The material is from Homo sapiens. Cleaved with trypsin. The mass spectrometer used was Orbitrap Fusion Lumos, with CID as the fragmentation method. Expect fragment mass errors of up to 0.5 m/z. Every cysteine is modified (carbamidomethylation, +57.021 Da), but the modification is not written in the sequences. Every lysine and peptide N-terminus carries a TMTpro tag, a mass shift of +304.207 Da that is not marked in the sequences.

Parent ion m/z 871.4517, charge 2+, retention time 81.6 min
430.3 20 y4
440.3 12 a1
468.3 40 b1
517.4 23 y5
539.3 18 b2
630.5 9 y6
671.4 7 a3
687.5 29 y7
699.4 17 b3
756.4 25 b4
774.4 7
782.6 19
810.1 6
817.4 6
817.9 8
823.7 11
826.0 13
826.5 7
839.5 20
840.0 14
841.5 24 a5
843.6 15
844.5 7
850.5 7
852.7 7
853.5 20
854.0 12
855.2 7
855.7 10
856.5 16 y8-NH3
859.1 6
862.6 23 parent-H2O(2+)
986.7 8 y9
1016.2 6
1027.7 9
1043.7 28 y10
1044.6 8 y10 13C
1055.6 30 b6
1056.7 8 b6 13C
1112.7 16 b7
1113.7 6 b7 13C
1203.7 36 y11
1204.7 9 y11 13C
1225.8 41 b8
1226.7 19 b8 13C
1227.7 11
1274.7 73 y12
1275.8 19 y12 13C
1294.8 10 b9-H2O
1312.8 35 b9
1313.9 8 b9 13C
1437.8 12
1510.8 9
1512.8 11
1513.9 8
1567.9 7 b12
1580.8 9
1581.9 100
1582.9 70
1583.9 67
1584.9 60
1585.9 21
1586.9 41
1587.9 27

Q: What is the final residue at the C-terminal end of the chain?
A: Residue: arginine (R).

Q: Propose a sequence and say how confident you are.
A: YACGLWGLSPASR, near certain, 99%

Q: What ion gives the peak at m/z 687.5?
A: Identity of m/z 687.5: y7 - the last 7 residues (GLSPASR), charge 1+.

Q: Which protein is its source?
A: Isoform 6 of Splicing factor 1 (SF1, Q15637-6), residues 455 to 467.

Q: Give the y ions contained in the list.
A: y4, y5, y6, y7, y9, y10, y11 and y12.

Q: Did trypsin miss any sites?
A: It has none.